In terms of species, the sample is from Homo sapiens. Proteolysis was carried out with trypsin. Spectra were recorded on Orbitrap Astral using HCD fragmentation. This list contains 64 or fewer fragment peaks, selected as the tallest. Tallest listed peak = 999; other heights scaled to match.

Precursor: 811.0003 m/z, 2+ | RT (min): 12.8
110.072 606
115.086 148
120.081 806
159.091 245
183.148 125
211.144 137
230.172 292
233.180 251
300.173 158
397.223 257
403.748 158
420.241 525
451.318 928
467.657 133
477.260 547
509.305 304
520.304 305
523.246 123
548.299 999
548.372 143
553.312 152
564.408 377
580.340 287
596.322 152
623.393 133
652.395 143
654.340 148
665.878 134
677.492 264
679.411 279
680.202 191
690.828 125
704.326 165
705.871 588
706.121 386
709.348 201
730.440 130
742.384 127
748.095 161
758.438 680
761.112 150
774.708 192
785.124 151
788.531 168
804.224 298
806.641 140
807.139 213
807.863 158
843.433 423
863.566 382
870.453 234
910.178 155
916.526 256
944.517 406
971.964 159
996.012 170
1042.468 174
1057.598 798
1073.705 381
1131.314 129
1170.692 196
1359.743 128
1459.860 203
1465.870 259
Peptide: [TMTpro]-DGAPLWLLK[TMTpro] [high, 99%]
Molecular formula: C65[13C]14H127N13[15N]4O18; Theoretical neutral mass: 1619.9896 Da; Error: -2.2 ppm; Intensity explained: 44%; Bond coverage: 7 of 8; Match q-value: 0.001; From protein: F-box only protein 2 (FBXO2, Q9UK22); Observed mass: 1619.986 Da; Termini: one end was not made by the enzyme
Marked peaks:
110.072 606 none
115.086 148 none
120.081 806 none
159.091 245 imm(W)
183.148 125 none
211.144 137 none
230.172 292 none
233.180 251 none
300.173 158 none
397.223 257 internal PLW
403.748 158 none
420.241 525 b1
451.318 928 y1
467.657 133 none
477.260 547 b2
509.305 304 none
520.304 305 a3
523.246 123 none
548.299 999 b3
548.372 143 none
553.312 152 none
564.408 377 y2
580.340 287 none
596.322 152 none
623.393 133 internal PLWLL
652.395 143 none
654.340 148 none
665.878 134 none
677.492 264 y3
679.411 279 none
680.202 191 none
690.828 125 none
704.326 165 none
705.871 588 none
706.121 386 none
709.348 201 none
730.440 130 a5
742.384 127 none
748.095 161 none
758.438 680 b5
761.112 150 none
774.708 192 none
785.124 151 none
788.531 168 none
804.224 298 none
806.641 140 none
807.139 213 none
807.863 158 none
843.433 423 none
863.566 382 y4
870.453 234 none
910.178 155 none
916.526 256 a6
944.517 406 b6
971.964 159 none
996.012 170 none
1042.468 174 none
1057.598 798 b7
1073.705 381 y6
1131.314 129 none
1170.692 196 b8
1359.743 128 none
1459.860 203 none
1465.870 259 none